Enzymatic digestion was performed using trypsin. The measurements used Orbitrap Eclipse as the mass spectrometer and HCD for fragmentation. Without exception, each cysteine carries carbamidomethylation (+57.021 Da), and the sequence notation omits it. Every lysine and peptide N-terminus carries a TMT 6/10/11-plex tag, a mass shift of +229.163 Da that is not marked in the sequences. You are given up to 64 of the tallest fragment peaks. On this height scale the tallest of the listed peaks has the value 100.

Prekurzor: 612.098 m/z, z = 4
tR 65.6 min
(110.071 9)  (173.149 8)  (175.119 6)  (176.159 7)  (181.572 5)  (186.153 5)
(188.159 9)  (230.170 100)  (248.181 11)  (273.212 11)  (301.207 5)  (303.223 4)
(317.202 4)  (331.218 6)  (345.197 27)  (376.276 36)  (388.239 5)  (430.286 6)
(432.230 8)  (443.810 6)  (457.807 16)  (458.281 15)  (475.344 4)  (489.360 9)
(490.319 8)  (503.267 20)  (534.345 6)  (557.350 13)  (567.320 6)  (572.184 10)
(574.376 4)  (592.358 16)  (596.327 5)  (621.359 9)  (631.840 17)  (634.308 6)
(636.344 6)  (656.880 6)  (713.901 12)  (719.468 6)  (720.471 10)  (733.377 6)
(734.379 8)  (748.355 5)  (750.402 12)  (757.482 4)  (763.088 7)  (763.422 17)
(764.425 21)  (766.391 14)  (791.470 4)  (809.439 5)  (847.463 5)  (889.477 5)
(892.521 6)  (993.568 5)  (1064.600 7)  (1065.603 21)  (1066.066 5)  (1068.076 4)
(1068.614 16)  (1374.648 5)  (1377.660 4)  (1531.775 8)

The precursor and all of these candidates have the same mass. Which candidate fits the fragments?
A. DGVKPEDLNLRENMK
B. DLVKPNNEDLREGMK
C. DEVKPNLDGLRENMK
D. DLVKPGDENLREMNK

Option: D; peptide: DLVKPGDENLREMNK. A count of matched b and y ions gives 7 for A, 7 for B, 6 for C and 15 for D.

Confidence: firm
Fragment assignments: intact tag (230.170) | a1 (317.202) | b1 (345.197) | y1 (376.276) | a2 (430.286) | b4(2+) (457.807) | b2 (458.281) | y2 (490.319) | b3 (557.350) | y7(2+) (567.320) | b7(2+) (592.358) | y3 (621.359) | y8(2+) (631.840) | b8(2+) (656.880) | b9(2+) (713.901) | y4-NH3 (733.377) | y4 (750.402) | y11(2+) (766.391) | y5-NH3 (889.477) | y11 (1531.775)